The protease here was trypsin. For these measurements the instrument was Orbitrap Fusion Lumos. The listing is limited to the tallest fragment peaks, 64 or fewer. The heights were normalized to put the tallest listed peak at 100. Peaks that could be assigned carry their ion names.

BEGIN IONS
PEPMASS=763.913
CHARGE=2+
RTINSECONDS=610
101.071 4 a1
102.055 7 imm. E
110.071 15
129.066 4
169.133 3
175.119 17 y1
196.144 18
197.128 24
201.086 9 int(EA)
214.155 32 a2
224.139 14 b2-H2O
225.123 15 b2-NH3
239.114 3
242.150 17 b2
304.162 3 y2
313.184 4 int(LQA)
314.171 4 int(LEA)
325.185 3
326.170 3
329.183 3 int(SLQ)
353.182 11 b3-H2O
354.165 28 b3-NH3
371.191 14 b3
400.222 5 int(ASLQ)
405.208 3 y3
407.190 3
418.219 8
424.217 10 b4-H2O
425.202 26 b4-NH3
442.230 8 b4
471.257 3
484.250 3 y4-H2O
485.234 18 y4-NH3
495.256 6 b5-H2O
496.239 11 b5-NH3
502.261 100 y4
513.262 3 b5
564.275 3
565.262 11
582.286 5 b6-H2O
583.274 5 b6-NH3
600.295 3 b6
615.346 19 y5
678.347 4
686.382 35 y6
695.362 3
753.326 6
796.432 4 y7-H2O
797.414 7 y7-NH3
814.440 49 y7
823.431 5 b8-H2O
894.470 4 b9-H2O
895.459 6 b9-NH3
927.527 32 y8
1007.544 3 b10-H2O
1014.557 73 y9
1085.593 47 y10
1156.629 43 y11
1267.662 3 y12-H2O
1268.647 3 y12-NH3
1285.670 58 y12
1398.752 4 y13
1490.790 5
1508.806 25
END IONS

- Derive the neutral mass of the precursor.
  Subtract 1.00728 from the m/z and multiply the result by 2: 1525.811 Da.

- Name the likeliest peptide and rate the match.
    QLEAASLQAIPTER | 0.99

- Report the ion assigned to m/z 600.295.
  The peak at m/z 600.295 is assigned to b6, which represents the first 6 residues (QLEAAS), charge 1+.

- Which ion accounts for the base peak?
  For m/z 502.261, the assignment is y4: the last 4 residues (PTER), charge 1+.

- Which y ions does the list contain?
  y1, y2, y3, y4, y5, y6, y7, y8, y9, y10, y11, y12 and y13.